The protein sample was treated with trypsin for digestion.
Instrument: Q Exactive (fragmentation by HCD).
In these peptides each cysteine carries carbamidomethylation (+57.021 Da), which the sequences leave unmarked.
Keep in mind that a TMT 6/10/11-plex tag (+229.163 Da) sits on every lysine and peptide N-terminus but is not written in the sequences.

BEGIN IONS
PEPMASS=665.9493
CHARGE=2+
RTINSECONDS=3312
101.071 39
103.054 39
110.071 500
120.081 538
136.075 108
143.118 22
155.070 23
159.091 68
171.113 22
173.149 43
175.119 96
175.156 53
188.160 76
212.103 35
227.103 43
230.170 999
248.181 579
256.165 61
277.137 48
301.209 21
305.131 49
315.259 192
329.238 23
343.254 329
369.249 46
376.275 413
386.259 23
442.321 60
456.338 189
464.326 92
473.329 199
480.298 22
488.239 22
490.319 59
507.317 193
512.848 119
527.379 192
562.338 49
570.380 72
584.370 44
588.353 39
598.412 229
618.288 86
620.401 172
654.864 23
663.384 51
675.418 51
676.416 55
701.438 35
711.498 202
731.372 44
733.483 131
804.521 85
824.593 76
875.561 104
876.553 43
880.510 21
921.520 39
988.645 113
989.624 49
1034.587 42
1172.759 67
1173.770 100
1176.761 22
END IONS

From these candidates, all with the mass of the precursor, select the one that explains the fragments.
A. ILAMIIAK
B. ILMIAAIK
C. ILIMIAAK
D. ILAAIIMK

Result: D, ILAAIIMK. Matched b and y ion counts: 7 for A, 5 for B, 5 for C and 12 for D.

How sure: 99%
What each peak is: intact tag = 230.170 | y1 = 376.275 | b1 = 343.254 | b4 = 598.412 | b5 = 711.498 | y2 = 507.317 | a1 = 315.259 | b3 = 527.379 | b2 = 456.338 | y3 = 620.401 | y4 = 733.483 | y7 = 988.645 | y6 = 875.561 | y5 = 804.521 | int. LAA = 256.165 | int. LAAI = 369.249